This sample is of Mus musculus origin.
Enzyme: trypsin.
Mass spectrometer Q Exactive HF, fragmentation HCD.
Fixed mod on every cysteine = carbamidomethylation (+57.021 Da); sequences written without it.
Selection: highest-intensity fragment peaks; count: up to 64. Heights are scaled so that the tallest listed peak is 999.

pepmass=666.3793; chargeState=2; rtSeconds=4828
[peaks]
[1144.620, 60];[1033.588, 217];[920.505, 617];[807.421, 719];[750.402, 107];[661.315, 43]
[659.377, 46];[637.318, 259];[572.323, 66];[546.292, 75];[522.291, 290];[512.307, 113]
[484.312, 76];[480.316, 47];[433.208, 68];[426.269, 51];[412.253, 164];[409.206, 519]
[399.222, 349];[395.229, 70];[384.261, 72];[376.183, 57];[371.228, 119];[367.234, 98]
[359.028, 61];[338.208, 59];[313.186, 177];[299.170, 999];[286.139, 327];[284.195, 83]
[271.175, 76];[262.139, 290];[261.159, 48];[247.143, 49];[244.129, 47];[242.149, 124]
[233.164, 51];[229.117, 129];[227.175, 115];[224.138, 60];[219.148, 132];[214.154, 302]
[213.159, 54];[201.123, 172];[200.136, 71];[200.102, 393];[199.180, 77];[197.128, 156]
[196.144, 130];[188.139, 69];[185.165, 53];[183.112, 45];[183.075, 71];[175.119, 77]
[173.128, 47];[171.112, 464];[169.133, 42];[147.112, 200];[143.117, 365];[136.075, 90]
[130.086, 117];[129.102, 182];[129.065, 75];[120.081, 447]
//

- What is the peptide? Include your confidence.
  1. VAQILGIDIFDK (99%)

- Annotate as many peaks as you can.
  120.081 is immonium F | 129.102 is y1-H2O | 130.086 is y1-NH3 | 143.117 is a2 | 147.112 is y1 | 171.112 is b2 | 199.180 is internal IL-CO | 200.102 is internal AQ | 201.123 is internal ID-CO | 214.154 is internal QI-CO | 227.175 is internal IL | 229.117 is internal ID | 233.164 is internal IF-CO | 242.149 is internal QI | 244.129 is y2-H2O | 261.159 is internal IF | 262.139 is y2 | 271.175 is a3 | 284.195 is internal ILG | 286.139 is internal GID | 299.170 is b3 | 313.186 is internal AQI | 376.183 is internal DIF | 384.261 is a4 | 395.229 is b4-NH3 | 399.222 is internal LGID | 409.206 is y3 | 412.253 is b4 | 426.269 is internal AQIL | 522.291 is y4 | 572.323 is y10-H2O(2+) | 637.318 is y5 | 750.402 is y6 | 807.421 is y7 | 920.505 is y8 | 1033.588 is y9 | 1144.620 is y10-NH3